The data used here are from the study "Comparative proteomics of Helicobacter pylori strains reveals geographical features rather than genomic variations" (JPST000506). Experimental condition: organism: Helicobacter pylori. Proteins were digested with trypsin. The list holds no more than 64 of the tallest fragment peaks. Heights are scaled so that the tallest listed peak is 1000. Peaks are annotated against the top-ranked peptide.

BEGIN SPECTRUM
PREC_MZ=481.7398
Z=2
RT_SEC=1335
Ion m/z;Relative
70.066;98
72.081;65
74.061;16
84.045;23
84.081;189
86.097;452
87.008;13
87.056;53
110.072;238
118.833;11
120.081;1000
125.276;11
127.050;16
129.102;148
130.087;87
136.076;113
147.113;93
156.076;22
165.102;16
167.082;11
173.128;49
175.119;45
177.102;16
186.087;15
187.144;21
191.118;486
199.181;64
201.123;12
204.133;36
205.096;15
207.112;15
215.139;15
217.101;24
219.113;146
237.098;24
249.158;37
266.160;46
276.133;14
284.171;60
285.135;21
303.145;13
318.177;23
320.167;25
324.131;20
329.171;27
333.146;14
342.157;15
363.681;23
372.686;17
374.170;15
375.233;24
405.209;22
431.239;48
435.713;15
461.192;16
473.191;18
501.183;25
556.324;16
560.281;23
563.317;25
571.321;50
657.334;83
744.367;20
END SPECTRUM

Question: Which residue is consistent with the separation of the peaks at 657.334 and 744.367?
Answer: Taking the difference yields 87.033, in agreement with serine (S), residue mass 87.032.

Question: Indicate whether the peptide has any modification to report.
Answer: The answer is no.

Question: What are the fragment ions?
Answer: 147.113 y1 +K, 284.171 y2 +H, 431.239 y3 +F, 560.281 y4 +E, 657.334 y5 +P, 329.171 y5++, 744.367 y6 +S, 372.686 y6++, 219.113 b2 +AF, 129.102 y1-H2O, 130.087 y1-NH3, 266.160 y2-H2O, 320.167 y5-H2O++, 363.681 y6-H2O++, 191.118 a2, 285.135 internal-FH, 374.170 internal-PEF, 70.066 P immonium, 84.045 E-H2O immonium, 84.081 K-NH3 immonium, 110.072 H immonium, 120.081 F immonium

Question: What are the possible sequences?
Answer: AFSPEFHK (0.99)

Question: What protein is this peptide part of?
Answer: M3 family oligoendopeptidase (F7209_02165, A0ABD6HIA4, Helicobacter pylori), residues 309 to 316; the same sequence is also encoded elsewhere (other genes: 30).

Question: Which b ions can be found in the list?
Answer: b2.